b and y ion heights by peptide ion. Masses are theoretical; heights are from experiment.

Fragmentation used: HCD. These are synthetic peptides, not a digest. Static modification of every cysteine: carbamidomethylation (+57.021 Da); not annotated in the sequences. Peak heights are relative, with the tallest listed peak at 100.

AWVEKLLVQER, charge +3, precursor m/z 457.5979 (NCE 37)
175.119 59 y1
258.124 34 b2
304.162 11 y2
432.220 46 y3
443.279 10 y7^2
486.235 2 b4
507.801 3 y8^2
531.289 74 y4
557.335 4 y9^2
644.373 100 y5
727.414 4 b6
757.457 90 y6
885.552 30 y7
1014.594 12 y8

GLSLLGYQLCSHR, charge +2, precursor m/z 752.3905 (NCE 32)
171.113 12 b2
175.119 9 y1
258.145 32 b3
312.178 4 y2
371.229 16 b4
399.210 8 y3
482.227 3 y7^2
484.313 3 b5
510.738 8 y8^2
559.241 14 y4
567.280 14 y9^2
623.822 5 y10^2
667.338 8 y11^2
672.325 16 y5
800.383 22 y6
963.447 20 y7
1020.468 100 y8
1133.552 37 y9
1246.636 4 y10
1333.668 5 y11

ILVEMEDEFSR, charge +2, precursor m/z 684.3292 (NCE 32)
175.119 8 y1
227.175 95 b2
262.151 5 y2
326.244 9 b3
409.219 9 y3
455.286 5 b4
457.190 2 y7^2
538.262 20 y4
571.245 2 y9^2
653.289 20 y5
782.332 32 y6
913.372 61 y7
1042.415 79 y8
1141.483 100 y9
1254.567 13 y10

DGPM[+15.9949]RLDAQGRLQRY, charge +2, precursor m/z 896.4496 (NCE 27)
801.356 8 b7
805.913 46 b14^2
838.936 100 y14^2
991.543 8 y8

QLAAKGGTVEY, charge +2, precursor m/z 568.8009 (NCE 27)
182.081 100 y1
242.150 20 b2
311.124 17 y2
313.187 8 b3
384.224 4 b4
478.264 13 b10^2
568.261 10 y5
753.378 14 y7
824.415 21 y8
826.478 6 b9
895.452 90 y9
955.521 11 b10
1008.536 6 y10

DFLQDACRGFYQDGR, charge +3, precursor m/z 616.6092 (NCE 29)
175.119 2 y1
232.140 23 y2
263.103 37 b2
347.167 2 y3
376.187 5 b3
475.226 3 y4
499.744 3 y8^2
579.759 7 y9^2
615.278 29 y10^2
638.289 5 y5
672.791 64 y11^2
736.820 100 y12^2
785.358 3 y6
793.362 73 y13^2
842.379 4 y7

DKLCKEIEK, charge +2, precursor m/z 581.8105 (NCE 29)
147.113 52 y1
244.129 32 b2
276.155 11 y2
357.213 14 b3
389.239 10 y3
460.250 12 y7^2
517.244 10 b4
518.282 17 y4
524.297 100 y8^2
646.377 10 y5
774.381 11 b6
806.408 48 y6
887.466 18 b7
919.492 67 y7
1016.508 30 b8

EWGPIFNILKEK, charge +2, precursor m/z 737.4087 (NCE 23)
147.113 5 y1
276.155 8 y2
316.129 16 b2
373.151 7 b3
404.250 10 y3
517.334 8 y4
551.337 25 y9^2
579.848 100 y10^2
583.287 5 b5
630.419 4 y5
664.356 2 b11^2
672.887 39 y11^2
730.356 3 b6
744.461 14 y6
891.530 21 y7
957.483 3 b8
1004.614 5 y8
1070.567 4 b9
1101.667 26 y9
1158.688 57 y10
1198.662 3 b10
1327.704 7 b11

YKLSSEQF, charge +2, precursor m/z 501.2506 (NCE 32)
166.086 100 y1
292.166 30 b2
294.145 11 y2
354.682 6 b6^2
405.250 18 b3
492.282 10 b4
579.314 7 b5
708.356 22 b6
836.415 18 b7
838.430 8 y7

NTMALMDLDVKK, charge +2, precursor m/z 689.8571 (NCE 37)
147.113 19 y1
216.098 100 b2
275.208 51 y2
347.138 37 b3
374.276 42 y3
418.175 24 b4
481.273 1 y8^2
489.303 25 y4
516.792 1 y9^2
531.260 3 b5
582.312 2 y10^2
602.387 32 y5
717.414 29 y6
848.455 46 y7
890.411 1 b8
961.539 33 y8
1032.576 39 y9
1163.616 18 y10

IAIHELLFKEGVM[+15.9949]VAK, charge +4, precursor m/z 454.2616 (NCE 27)
147.113 7 y1
185.128 11 b2
218.150 5 y2
282.661 2 b5^2
317.218 4 y3
435.271 2 b4
439.244 7 y8^2
464.254 4 y4
506.278 52 y13^3
512.778 11 y9^2
543.973 37 y14^3
556.644 1 b15^3
563.322 2 y5
564.314 11 b5
567.652 100 y15^3
569.320 9 y10^2
620.344 12 y6
625.862 8 y11^2
626.358 6 b11^2
675.893 1 b12^2
677.398 12 b6
690.384 16 y12^2
749.386 15 y7
758.913 23 y13^2
790.482 2 b7
877.481 3 y8
1024.550 2 y9

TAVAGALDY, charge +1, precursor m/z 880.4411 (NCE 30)
173.092 43 b2
182.081 8 y1
272.160 74 b3
297.108 40 y2
343.198 32 b4
400.219 53 b5
410.192 23 y3
471.256 100 b6
481.229 6 y4
538.251 6 y5
584.340 17 b7
609.288 12 y6
699.367 13 b8
708.356 6 y7

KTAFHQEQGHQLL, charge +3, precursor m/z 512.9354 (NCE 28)
132.102 20 y1
230.150 4 b2
245.186 36 y2
293.161 7 b5^2
357.190 16 b6^2
373.245 9 y3
421.711 9 b7^2
448.255 4 b4
476.746 11 y8^2
485.741 4 b8^2
510.303 4 y4
514.251 4 b9^2
545.275 9 y9^2
582.781 100 b10^2
585.314 22 b5
618.810 7 y10^2
646.810 89 b11^2
654.328 31 y11^2
695.383 7 y6
703.352 18 b12^2
704.852 87 y12^2
824.426 11 y7
952.485 4 y8